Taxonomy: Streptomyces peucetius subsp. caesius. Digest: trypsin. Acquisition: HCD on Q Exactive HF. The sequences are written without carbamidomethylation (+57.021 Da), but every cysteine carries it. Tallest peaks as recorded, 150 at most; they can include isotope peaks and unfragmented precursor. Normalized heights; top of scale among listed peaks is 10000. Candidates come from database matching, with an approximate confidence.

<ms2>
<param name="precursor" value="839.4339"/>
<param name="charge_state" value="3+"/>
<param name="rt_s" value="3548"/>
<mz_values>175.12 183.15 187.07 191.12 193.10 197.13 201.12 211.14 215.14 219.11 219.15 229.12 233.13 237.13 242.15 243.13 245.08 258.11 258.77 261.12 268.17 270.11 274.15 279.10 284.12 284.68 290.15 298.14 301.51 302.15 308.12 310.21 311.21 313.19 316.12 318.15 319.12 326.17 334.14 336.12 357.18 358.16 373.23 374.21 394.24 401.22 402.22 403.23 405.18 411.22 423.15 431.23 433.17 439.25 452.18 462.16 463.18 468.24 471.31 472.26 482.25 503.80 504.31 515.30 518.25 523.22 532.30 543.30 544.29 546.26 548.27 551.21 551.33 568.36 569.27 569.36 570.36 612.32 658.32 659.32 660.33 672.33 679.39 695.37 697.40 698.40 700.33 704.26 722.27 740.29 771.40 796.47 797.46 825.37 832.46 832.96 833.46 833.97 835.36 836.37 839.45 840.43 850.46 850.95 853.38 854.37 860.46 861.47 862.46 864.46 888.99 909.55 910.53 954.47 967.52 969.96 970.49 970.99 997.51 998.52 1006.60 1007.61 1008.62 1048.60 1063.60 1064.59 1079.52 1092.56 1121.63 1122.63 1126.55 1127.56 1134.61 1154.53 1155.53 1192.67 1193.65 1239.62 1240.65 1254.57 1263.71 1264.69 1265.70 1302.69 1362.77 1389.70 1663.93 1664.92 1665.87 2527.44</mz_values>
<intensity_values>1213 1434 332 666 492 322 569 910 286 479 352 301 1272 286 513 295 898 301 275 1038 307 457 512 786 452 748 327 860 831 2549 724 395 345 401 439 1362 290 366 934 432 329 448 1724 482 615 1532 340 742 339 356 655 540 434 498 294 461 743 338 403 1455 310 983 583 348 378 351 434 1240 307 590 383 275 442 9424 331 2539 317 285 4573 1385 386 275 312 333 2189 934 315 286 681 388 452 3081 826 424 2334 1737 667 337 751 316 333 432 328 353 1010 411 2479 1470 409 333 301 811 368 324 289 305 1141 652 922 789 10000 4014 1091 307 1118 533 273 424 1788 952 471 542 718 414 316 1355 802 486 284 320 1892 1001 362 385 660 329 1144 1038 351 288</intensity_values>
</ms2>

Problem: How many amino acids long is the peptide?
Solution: The peptide has 24 residues.

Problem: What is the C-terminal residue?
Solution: That is arginine (R).

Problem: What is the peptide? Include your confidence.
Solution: SGYDGPYLPGFVAADPIVEPPAKR [very strong]

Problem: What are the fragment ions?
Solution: {"175.12": "y1", "183.15": "internal LP-CO", "187.07": "internal AD", "201.12": "internal VE-CO", "211.14": "internal LP", "229.12": "internal VE", "233.13": "internal PY-CO", "242.15": "internal VAA", "258.11": "internal AAD", "261.12": "internal PY", "268.17": "internal LPG", "270.11": "internal DGP", "279.10": "internal YD", "284.12": "internal ADP", "284.68": "y5²⁺", "302.15": "internal PGF", "308.12": "b3", "310.21": "internal PIV", "318.15": "internal GPY", "326.17": "internal DPI", "336.12": "internal GYD", "357.18": "internal VAAD", "374.21": "internal PYL", "394.24": "internal PPAK", "401.22": "internal PGFV", "402.22": "internal PGFV M+1", "423.15": "b4", "431.23": "internal GPYL", "433.17": "internal YDGP", "439.25": "internal PIVE", "462.16": "b5-H2O", "471.31": "y4", "472.26": "internal PGFVA", "503.80": "y9²⁺", "504.31": "y9²⁺ M+1", "543.30": "internal PGFVAA", "551.33": "y5-NH3", "568.36": "y5", "569.36": "y5 M+1", "570.36": "y5 M+2", "679.39": "y6-H2O", "697.40": "y6", "698.40": "y6 M+1", "722.27": "b7-H2O", "740.29": "b7", "796.47": "y7", "797.46": "y7 M+1", "832.46": "y16²⁺", "832.96": "y16²⁺ M+1", "833.46": "y16²⁺ M+2", "833.97": "y16²⁺ M+3", "835.36": "b8-H2O", "836.37": "b8-H2O M+1", "853.38": "b8", "888.99": "y17²⁺", "909.55": "y8", "1006.60": "y9", "1007.61": "y9 M+1", "1008.62": "y9 M+2", "1121.63": "y10", "1122.63": "y10 M+1", "1154.53": "b11", "1155.53": "b11 M+1", "1192.67": "y11", "1263.71": "y12", "1362.77": "y13", "1663.93": "y16", "1664.92": "y16 M+1"}

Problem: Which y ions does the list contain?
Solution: y1, y4, y5, y6, y7, y8, y9, y10, y11, y12, y13, y16 and y17.